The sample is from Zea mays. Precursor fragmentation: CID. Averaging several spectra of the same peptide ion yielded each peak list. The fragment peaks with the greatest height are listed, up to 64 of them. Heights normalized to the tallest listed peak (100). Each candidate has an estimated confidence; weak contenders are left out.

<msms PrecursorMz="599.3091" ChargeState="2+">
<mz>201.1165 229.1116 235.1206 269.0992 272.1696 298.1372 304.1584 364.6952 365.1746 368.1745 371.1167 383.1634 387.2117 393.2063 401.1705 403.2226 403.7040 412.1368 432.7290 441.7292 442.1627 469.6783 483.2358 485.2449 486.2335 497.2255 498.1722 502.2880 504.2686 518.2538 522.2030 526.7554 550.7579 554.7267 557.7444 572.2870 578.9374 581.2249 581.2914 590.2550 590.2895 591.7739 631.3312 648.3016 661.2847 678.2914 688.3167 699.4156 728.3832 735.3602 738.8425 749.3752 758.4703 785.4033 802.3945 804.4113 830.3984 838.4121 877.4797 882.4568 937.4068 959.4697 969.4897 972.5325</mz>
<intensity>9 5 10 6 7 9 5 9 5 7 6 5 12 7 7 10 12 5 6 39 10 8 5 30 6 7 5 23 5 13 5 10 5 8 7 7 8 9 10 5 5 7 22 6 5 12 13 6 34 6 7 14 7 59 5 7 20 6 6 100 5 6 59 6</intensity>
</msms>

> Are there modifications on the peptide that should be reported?
No.

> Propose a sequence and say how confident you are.
EVSPGPEVVER 0.99

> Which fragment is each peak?
y8+ = 882.4568 | y7+ = 785.4033 | y9+ = 969.4897 | y8++ = 441.7292 | y6+ = 728.3832 | y9++ = 485.2449 | y4+ = 502.2880 | y5+ = 631.3312 | b7-H2O+ = 678.2914 | y3+ = 403.2226 | y6++ = 364.6952 | a2+ = 201.1165 | b3-H2O+ = 298.1372 | y7++ = 393.2063 | y8-H2O++ = 432.7290 | b2+ = 229.1116 | y2+ = 304.1584 | precursor-H2O++ = 590.2895

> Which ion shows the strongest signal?
The peak at m/z 882.4568 is the ion y8+, which here means the last 8 residues (PGPEVVER), charge 1+.

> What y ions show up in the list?
y2, y3, y4, y5, y6, y7, y8 and y9.

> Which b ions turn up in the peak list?
b2.